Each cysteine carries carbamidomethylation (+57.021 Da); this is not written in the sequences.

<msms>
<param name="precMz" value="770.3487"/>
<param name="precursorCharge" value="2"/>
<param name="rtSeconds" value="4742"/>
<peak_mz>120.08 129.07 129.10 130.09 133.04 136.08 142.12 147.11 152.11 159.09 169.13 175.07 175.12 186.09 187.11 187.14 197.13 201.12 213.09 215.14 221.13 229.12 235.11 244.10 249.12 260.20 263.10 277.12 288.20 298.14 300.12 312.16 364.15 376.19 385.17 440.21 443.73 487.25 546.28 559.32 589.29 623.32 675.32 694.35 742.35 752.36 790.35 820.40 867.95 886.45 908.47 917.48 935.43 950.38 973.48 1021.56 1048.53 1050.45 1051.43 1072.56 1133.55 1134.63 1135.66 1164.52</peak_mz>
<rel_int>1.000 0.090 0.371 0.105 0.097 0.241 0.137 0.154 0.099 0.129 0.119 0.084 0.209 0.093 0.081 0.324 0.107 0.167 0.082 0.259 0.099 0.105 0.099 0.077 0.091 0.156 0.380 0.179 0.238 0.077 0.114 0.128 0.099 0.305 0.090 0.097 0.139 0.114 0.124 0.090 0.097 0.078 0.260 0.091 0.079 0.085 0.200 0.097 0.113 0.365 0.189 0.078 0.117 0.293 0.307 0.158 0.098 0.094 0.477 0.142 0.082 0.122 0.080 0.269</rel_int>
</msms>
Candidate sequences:
- FDILTCN[+0.9840]EGQWR (99%)
Elemental formula: C67H98N18O22S; Bond coverage: 8 of 11; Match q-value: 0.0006; Observed mass: 1538.683 Da; Stretches of unproven order: F1-D2, L4-T5, Q10-W11
Peak identities: 175.12 y1, 546.28 y4, 675.32 y5, 790.35 y6, 950.38 y7, 1164.52 y9, 263.10 b2, 376.19 b3, 1051.43 b9, 235.11 a2, 120.08 Imm-F, 133.04 Imm-C(cam), 159.09 Imm-W

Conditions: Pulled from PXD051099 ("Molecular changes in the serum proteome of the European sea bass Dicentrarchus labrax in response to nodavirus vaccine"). Species: Dicentrarchus labrax. Conditions of this sample: material: blood serum. The protein sample was treated with trypsin for digestion. For these measurements the instrument was Orbitrap Exploris 480.